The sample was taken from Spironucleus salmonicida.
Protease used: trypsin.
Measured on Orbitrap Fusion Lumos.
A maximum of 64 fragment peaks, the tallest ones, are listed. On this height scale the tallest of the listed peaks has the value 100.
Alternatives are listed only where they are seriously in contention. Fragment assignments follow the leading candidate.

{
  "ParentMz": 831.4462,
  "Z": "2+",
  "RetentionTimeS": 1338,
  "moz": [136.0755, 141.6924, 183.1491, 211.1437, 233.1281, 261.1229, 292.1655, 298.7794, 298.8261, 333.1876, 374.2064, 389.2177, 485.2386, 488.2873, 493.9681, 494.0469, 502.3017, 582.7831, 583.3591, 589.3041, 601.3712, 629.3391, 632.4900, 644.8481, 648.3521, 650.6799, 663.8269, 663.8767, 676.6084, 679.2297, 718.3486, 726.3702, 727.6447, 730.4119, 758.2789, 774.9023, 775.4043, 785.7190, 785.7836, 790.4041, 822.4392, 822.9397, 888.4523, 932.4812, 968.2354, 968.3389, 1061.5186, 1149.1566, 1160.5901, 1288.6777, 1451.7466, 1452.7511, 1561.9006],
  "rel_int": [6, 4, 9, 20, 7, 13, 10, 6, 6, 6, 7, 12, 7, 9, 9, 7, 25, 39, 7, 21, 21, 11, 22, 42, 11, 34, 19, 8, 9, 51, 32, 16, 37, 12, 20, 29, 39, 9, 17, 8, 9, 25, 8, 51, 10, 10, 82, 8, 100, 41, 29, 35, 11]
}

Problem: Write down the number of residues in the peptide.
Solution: The peptide is 14 residues long.

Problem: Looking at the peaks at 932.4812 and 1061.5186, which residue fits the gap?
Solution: The gap is 129.0374, which matches glutamate (E), residue mass 129.0426.

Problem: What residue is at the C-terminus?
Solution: Arginine, written R.

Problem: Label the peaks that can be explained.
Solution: y3 = 333.1876, y5 = 589.3041, y6 = 718.3486, y8 = 932.4812, y9 = 1061.5186, y10 = 1160.5901, y11 = 1288.6777, y11++ = 644.8481, y12 = 1451.7466, y12++ = 726.3702, y13++ = 774.9023, b2 = 211.1437, b3 = 374.2064, b4 = 502.3017, b5 = 601.3712, b6 = 730.4119, b5-H2O = 583.3591, a2 = 183.1491, precursor-H2O++ = 822.4392, precursor-NH3++ = 822.9397, internal PY-CO = 233.1281, internal PY = 261.1229, internal YK = 292.1655, internal PYK = 389.2177, internal PYKV = 488.2873, immonium Y = 136.0755, y13++ 13C = 775.4043, y12 13C = 1452.7511

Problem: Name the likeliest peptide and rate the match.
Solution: LPYKVETIEQQSAR
Probability correct: 0.99
Alternatives: none found